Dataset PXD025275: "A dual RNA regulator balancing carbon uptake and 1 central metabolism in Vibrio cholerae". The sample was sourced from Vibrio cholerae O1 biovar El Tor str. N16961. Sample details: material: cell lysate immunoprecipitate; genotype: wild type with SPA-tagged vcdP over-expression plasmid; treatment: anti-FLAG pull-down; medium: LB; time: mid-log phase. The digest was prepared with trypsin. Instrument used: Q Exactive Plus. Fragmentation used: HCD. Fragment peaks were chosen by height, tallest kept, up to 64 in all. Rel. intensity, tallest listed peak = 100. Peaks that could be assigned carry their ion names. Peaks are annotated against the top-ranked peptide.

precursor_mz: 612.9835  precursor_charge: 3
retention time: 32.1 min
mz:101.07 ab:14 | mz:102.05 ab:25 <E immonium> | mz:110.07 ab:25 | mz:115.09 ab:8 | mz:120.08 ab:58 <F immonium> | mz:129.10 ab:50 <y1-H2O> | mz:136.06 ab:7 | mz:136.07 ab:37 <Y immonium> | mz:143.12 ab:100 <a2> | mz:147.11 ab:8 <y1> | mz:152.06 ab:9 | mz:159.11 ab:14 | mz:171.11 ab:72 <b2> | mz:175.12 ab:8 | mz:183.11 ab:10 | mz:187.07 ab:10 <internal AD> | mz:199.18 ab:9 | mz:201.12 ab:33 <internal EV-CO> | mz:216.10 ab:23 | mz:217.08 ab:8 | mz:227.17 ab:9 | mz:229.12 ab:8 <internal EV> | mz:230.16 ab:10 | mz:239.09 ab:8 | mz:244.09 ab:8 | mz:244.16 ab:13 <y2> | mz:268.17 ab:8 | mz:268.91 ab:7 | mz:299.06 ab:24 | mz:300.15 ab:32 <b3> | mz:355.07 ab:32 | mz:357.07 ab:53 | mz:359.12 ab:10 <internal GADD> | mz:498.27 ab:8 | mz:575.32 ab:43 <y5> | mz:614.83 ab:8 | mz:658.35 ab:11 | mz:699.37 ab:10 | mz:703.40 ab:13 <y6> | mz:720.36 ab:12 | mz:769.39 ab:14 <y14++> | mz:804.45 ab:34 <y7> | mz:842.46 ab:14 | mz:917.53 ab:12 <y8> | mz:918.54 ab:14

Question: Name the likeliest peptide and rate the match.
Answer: GLEVGADDYITKPFSPK
Reliability: near certain